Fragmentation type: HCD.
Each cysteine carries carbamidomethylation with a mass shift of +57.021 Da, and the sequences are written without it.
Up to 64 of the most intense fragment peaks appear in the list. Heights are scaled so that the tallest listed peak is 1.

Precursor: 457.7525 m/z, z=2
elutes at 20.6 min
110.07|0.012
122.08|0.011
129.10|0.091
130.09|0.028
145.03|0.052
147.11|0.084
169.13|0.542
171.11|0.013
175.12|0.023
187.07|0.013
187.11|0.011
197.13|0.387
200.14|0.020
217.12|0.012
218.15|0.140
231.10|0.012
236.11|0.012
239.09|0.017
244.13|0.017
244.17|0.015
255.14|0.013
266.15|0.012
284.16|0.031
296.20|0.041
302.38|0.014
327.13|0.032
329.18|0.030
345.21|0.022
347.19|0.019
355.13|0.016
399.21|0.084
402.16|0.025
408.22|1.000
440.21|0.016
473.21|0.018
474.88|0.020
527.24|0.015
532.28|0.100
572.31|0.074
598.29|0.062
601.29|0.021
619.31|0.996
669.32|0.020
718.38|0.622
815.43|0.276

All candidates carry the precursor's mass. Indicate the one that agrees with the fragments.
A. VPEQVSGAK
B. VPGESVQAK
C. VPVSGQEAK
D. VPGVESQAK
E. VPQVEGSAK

It is C, VPVSGQEAK.

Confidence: 99%
Interpreted peaks:
| m/z | ion |
|---|---|
| 129.10 | y1-H2O |
| 130.09 | y1-NH3 |
| 147.11 | y1 |
| 169.13 | a2 |
| 187.11 | int(VS) |
| 197.13 | b2 |
| 200.14 | y2-H2O |
| 218.15 | y2 |
| 244.13 | int(VSG) |
| 266.15 | int(PVS-H2O) |
| 284.16 | int(PVS) |
| 296.20 | b3 |
| 329.18 | y3-H2O |
| 347.19 | y3 |
| 399.21 | y8-H2O²⁺ |
| 402.16 | int(SGQE) |
| 408.22 | y8²⁺ |
| 532.28 | y5 |
| 598.29 | int(PVSGQE) |
| 619.31 | y6 |
| 718.38 | y7 |
| 815.43 | y8 |